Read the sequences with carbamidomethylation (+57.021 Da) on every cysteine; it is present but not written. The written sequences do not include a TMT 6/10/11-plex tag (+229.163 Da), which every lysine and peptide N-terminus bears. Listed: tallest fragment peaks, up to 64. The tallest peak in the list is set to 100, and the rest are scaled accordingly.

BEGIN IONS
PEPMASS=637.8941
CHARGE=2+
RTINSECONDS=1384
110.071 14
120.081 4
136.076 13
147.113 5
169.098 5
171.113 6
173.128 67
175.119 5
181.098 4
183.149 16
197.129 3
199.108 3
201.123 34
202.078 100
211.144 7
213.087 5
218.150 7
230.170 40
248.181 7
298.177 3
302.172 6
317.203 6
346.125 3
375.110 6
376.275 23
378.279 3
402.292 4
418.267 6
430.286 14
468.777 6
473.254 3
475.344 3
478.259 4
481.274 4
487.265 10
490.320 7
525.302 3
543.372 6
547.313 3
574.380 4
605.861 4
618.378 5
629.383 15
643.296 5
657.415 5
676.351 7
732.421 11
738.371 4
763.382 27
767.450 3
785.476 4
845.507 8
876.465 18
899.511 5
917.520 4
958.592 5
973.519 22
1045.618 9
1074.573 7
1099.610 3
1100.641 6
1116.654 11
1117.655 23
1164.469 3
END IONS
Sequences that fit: {"SLLNQNK": "99%"}
Modified residues: only the fixed ones
Theoretical neutral mass: 1273.7760 Da
Precursor mass error: -1.8 ppm
Share of listed intensity explained: 23%
Observed mass: 1273.774 Da
Order taken from the database: none
Marked peaks:
tag ion: 230.170
b1: 317.203
y1: 376.275
a2: 402.292
b2: 430.286
y2: 490.320
b3: 543.372
y3: 618.378
precursor-NH3^2: 629.383
b4: 657.415
y4: 732.421
b5: 785.476
y5: 845.507
b6: 899.511
y6: 958.592

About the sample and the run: The sample was taken from Chryseobacterium sp. P567. The sample: strain: WX1; material: cells; time: 24 h; medium: doxycycline degradation medium. Protein digestion was performed with trypsin. Acquisition: HCD on Orbitrap Exploris 480.